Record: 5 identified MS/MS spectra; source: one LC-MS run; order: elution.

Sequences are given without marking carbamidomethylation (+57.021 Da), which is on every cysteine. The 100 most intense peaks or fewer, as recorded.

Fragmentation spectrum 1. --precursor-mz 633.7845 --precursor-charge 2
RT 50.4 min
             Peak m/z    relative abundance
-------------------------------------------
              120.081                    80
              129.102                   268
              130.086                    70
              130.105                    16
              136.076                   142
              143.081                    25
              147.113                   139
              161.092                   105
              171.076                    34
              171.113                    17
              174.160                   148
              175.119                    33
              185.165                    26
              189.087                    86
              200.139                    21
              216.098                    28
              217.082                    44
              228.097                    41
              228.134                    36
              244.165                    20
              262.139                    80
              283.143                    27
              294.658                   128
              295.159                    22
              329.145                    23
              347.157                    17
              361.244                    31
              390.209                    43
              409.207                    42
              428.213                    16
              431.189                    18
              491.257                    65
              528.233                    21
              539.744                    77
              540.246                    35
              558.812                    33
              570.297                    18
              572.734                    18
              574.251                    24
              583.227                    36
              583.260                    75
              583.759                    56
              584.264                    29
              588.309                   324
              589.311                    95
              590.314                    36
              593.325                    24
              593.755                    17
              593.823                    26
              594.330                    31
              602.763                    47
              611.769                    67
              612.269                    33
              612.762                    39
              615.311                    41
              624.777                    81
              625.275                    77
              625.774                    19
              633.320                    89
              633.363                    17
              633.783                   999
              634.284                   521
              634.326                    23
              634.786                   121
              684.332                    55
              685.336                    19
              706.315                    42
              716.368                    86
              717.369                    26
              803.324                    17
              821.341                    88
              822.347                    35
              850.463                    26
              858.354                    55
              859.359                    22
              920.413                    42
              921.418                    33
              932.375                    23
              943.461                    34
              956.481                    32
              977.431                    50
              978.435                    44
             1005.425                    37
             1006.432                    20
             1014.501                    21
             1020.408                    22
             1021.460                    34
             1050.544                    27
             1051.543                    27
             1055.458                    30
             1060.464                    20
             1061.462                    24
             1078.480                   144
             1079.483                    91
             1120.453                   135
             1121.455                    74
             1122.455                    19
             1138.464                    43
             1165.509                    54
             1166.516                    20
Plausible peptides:
- TSGTVDFQFDK + a sodium ion in place of a proton (+21.982 Da) (site open) (90%)
Peak assignments: 147.113 = y1+; 262.139 = y2+; 409.207 = y3+; 684.332 = y5+; 821.341 = y6+; 920.413 = y7+; 1021.460 = y8+; 1078.480 = y9+; 539.744 = y9++; 1165.509 = y10+; 583.260 = y10++; 189.087 = b2+; 347.157 = b4+; 583.227 = b6+; 858.354 = b8+; 1005.425 = b9+; 1120.453 = b10+; 129.102 = y1-H2O+; 130.086 = y1-NH3+; 803.324 = y6-H2O+; 1060.464 = y9-H2O+; 1061.462 = y9-NH3+; 574.251 = y10-H2O++; 171.076 = b2-H2O+; 228.097 = b3-H2O+; 329.145 = b4-H2O+; 428.213 = b5-H2O+; 161.092 = a2+; 977.431 = a9+; 624.777 = precursor-H2O++; 633.783 = precursor++; 120.081 = Imm-F; 130.105 = y1-H2O+ iso1; 540.246 = y9++ iso1; 583.759 = y10++ iso1; 584.264 = y10++ iso2; 625.275 = precursor-H2O++ iso1; 625.774 = precursor-H2O++ iso2; 634.284 = precursor++ iso1; 634.786 = precursor++ iso2; 685.336 = y5+ iso1; 822.347 = y6+ iso1; 859.359 = b8+ iso1; 921.418 = y7+ iso1; 978.435 = a9+ iso1; 1006.432 = b9+ iso1; 1079.483 = y9+ iso1; 1121.455 = b10+ iso1; 1122.455 = b10+ iso2; 1166.516 = y10+ iso1

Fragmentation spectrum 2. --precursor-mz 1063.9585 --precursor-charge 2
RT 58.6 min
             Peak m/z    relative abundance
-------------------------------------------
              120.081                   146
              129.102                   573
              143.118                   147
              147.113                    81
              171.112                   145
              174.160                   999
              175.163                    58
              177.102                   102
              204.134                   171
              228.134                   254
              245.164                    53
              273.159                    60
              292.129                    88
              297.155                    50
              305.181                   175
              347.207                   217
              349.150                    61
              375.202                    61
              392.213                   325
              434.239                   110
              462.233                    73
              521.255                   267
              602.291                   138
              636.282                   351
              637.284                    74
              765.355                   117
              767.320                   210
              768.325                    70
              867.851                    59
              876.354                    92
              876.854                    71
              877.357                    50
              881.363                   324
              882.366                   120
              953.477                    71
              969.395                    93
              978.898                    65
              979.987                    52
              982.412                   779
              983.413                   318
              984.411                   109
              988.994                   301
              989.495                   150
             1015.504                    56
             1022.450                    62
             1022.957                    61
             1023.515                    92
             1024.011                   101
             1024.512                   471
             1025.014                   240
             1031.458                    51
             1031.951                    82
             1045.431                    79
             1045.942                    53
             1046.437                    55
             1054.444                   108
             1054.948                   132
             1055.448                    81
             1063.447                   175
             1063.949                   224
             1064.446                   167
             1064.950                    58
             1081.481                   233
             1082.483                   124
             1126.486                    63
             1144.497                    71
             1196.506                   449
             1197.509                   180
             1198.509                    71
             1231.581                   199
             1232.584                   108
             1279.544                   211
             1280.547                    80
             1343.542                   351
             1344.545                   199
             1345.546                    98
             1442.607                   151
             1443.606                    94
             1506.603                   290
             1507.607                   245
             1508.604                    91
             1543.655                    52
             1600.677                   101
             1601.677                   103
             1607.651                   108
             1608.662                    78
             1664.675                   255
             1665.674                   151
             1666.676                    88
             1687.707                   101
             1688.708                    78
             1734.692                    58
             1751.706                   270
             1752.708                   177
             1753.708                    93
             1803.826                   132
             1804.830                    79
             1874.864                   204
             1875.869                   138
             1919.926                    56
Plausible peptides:
- GIGFSGTYM[+15.9949]DVTNMDESTGK at M+1 (99%)
Peak assignments: 147.113 = y1+; 204.134 = y2+; 305.181 = y3+; 392.213 = y4+; 521.255 = y5+; 636.282 = y6+; 767.320 = y7+; 881.363 = y8+; 982.412 = y9+; 1081.481 = y10+; 1196.506 = y11+; 1343.542 = y12+; 1506.603 = y13+; 1607.651 = y14+; 1664.675 = y15+; 1751.706 = y16+; 876.354 = y16++; 171.112 = b2+; 228.134 = b3+; 375.202 = b4+; 462.233 = b5+; 1045.431 = b10+; 1144.497 = b11+; 1734.692 = b16+; 129.102 = y1-H2O+; 1279.544 = y12-CH4SO+; 1442.607 = y13-CH4SO+; 1543.655 = y14-CH4SO+; 1600.677 = y15-CH4SO+; 1687.707 = y16-CH4SO+; 867.851 = y16-NH3++; 969.395 = y18-H2O++; 602.291 = b7-H2O+; 765.355 = b8-H2O+; 1126.486 = b11-H2O+; 143.118 = a2+; 347.207 = a4+; 434.239 = a5+; 1031.458 = precursor-CH4SO++; 1054.444 = precursor-H2O++; 1063.447 = precursor++; 292.129 = internal GFS; 349.150 = internal GFSG; 120.081 = Imm-F; 637.284 = y6+ iso1; 768.325 = y7+ iso1; 876.854 = y16++ iso1; 877.357 = y16++ iso2; 882.366 = y8+ iso1; 983.413 = y9+ iso1; 984.411 = y9+ iso2; 1031.951 = precursor-CH4SO++ iso1; 1046.437 = b10+ iso1; 1054.948 = precursor-H2O++ iso1; 1055.448 = precursor-H2O++ iso2; 1063.949 = precursor++ iso1; 1064.446 = precursor++ iso2; 1064.950 = precursor++ iso3; 1082.483 = y10+ iso1; 1197.509 = y11+ iso1; 1198.509 = y11+ iso2; 1280.547 = y12-CH4SO+ iso1; 1344.545 = y12+ iso1; 1345.546 = y12+ iso2; 1443.606 = y13-CH4SO+ iso1; 1507.607 = y13+ iso1; 1508.604 = y13+ iso2; 1601.677 = y15-CH4SO+ iso1; 1608.662 = y14+ iso1; 1665.674 = y15+ iso1; 1666.676 = y15+ iso2; 1688.708 = y16-CH4SO+ iso1; 1752.708 = y16+ iso1; 1753.708 = y16+ iso2

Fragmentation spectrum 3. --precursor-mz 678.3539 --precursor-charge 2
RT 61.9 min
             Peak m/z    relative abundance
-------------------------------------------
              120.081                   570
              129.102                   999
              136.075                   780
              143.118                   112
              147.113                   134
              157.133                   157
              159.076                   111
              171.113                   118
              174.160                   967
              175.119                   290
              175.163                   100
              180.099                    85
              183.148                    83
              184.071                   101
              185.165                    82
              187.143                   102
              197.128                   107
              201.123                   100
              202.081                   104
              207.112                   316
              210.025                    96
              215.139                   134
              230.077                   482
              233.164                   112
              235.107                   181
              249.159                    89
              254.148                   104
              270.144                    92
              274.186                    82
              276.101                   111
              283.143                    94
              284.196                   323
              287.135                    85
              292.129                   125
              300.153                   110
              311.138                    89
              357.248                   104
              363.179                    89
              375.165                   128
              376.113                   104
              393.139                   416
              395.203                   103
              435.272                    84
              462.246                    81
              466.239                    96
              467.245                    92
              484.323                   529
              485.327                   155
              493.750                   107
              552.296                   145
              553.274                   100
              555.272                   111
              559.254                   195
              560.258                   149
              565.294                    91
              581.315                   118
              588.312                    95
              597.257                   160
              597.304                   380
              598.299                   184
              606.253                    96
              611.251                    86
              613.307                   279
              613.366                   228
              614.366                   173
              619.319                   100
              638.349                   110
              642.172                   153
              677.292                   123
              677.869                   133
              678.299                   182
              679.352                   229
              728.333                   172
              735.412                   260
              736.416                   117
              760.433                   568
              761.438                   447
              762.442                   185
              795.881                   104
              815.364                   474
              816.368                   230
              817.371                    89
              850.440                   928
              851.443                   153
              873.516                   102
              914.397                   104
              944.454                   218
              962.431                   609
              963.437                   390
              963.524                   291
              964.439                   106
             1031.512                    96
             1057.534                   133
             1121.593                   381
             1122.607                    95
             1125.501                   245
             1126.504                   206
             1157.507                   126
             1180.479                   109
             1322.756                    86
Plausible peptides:
- AYGTLN[+0.9840]SNVFLR (98%)
Peak assignments: 175.119 = y1+; 435.272 = y3+; 735.412 = y6+; 850.440 = y7+; 963.524 = y8+; 1121.593 = y10+; 235.107 = b2+; 292.129 = b3+; 552.296 = y10-H2O++; 375.165 = b4-H2O+; 207.112 = a2+; 120.081 = Imm-F; 136.075 = Imm-Y; 736.416 = y6+ iso1; 851.443 = y7+ iso1

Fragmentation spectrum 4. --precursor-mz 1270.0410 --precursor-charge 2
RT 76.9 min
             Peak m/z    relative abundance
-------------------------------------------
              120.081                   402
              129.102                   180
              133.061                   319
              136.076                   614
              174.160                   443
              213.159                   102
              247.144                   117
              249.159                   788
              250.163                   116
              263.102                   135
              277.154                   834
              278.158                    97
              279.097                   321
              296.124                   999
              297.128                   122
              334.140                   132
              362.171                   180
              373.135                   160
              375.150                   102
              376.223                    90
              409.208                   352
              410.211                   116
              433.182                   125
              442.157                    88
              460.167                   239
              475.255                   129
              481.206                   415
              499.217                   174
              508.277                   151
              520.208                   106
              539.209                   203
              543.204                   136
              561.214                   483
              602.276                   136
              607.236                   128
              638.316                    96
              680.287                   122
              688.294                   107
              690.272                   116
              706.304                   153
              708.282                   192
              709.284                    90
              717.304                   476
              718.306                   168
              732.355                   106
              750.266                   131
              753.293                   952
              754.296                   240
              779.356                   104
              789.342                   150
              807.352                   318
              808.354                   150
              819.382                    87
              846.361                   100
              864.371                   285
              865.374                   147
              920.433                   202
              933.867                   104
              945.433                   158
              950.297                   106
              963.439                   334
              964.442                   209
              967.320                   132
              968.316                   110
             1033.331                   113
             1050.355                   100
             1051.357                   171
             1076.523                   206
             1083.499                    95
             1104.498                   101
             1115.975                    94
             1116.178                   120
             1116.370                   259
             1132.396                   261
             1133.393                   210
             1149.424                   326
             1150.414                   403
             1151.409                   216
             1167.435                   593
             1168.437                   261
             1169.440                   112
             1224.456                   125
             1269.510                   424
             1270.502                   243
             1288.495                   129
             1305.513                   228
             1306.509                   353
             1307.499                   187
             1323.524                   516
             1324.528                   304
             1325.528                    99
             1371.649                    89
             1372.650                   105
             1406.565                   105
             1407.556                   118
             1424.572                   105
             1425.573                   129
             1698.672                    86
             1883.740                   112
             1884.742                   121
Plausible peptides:
- FNGNSDDGCTVGVTSGEADFVLYN at M+1 (99%)
Peak assignments: 133.061 = y1+; 296.124 = y2+; 409.208 = y3+; 508.277 = y4+; 1371.649 = y13+; 433.182 = b4+; 750.266 = b7+; 967.320 = b9+; 1167.435 = b11+; 1224.456 = b12+; 1323.524 = b13+; 1424.572 = b14+; 1883.740 = b19+; 279.097 = y2-NH3+; 638.316 = y5-NH3+; 950.297 = b9-NH3+; 1050.355 = b10-H2O+; 1149.424 = b11-H2O+; 1150.414 = b11-NH3+; 1305.513 = b13-H2O+; 1306.509 = b13-NH3+; 1406.565 = b14-H2O+; 1407.556 = b14-NH3+; 334.140 = internal ADF; 362.171 = internal DFV; 373.135 = internal GEAD; 375.150 = internal TSGE; 376.223 = internal VLY; 475.255 = internal DFVL; 120.081 = Imm-F; 136.076 = Imm-Y; 297.128 = y2+ iso1; 410.211 = y3+ iso1; 968.316 = b9+ iso1; 1051.357 = b10-H2O+ iso1; 1151.409 = b11-NH3+ iso1; 1168.437 = b11+ iso1; 1169.440 = b11+ iso2; 1324.528 = b13+ iso1; 1325.528 = b13+ iso2; 1372.650 = y13+ iso1; 1425.573 = b14+ iso1; 1884.742 = b19+ iso1

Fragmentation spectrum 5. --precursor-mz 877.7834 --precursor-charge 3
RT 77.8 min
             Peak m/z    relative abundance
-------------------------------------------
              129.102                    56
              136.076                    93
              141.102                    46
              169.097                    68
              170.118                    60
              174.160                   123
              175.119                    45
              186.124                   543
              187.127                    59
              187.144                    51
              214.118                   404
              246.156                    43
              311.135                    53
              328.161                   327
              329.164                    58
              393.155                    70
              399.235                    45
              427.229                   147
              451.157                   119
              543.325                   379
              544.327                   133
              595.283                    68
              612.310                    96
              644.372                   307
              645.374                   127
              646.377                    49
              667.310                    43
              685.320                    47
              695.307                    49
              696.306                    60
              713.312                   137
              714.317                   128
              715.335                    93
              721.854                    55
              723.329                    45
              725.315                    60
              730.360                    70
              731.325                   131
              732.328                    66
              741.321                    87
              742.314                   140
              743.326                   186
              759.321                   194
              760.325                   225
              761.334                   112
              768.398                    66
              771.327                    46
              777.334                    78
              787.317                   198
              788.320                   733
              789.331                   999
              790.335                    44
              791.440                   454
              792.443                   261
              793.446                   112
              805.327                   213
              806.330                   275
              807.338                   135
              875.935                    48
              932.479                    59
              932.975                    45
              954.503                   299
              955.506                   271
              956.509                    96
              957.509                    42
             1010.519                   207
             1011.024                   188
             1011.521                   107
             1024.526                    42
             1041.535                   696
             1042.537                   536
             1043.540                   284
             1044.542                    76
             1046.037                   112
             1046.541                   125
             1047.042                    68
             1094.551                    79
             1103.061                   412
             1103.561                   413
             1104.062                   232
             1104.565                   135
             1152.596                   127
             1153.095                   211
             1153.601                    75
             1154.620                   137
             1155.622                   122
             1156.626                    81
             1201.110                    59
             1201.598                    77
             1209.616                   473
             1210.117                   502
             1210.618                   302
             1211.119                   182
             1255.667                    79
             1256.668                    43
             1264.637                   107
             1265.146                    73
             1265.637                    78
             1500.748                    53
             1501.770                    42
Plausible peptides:
- NVNVNAGVLLDSGTTISYFTPSIAR with a sodium ion in place of a proton (+21.982 Da); the site is not settled (90%)
Peak assignments: 175.119 = y1+; 246.156 = y2+; 543.325 = y5+; 644.372 = y6+; 791.440 = y7+; 954.503 = y8+; 1041.535 = y9+; 1154.620 = y10+; 1255.667 = y11+; 875.935 = y16++; 932.479 = y17++; 1010.519 = y19++; 1046.037 = y20++; 1103.061 = y21++; 1152.596 = y22++; 1209.616 = y23++; 214.118 = b2+; 328.161 = b3+; 427.229 = b4+; 612.310 = b6+; 768.398 = b8+; 1094.551 = y21-NH3++; 1201.110 = y23-NH3++; 311.135 = b3-NH3+; 595.283 = b6-NH3+; 186.124 = a2+; 399.235 = a4+; 136.076 = Imm-Y; 187.127 = a2+ iso1; 329.164 = b3+ iso1; 544.327 = y5+ iso1; 645.374 = y6+ iso1; 646.377 = y6+ iso2; 792.443 = y7+ iso1; 793.446 = y7+ iso2; 932.975 = y17++ iso1; 955.506 = y8+ iso1; 956.509 = y8+ iso2; 957.509 = y8+ iso3; 1011.024 = y19++ iso1; 1011.521 = y19++ iso2; 1042.537 = y9+ iso1; 1043.540 = y9+ iso2; 1044.542 = y9+ iso3; 1046.541 = y20++ iso1; 1047.042 = y20++ iso2; 1103.561 = y21++ iso1; 1104.062 = y21++ iso2; 1104.565 = y21++ iso3; 1153.095 = y22++ iso1; 1153.601 = y22++ iso2; 1155.622 = y10+ iso1; 1156.626 = y10+ iso2; 1210.117 = y23++ iso1; 1210.618 = y23++ iso2; 1211.119 = y23++ iso3; 1256.668 = y11+ iso1

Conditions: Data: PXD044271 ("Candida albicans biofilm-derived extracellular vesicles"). Species of origin: Candida albicans. The sample: strain: SC5314; material: biofilm-derived extracellular vesicles; medium: RPMI 1640 with HEPES; time: 48 h biofilm growth. The proteins underwent trypsin digestion. Instrument = Q Exactive HF.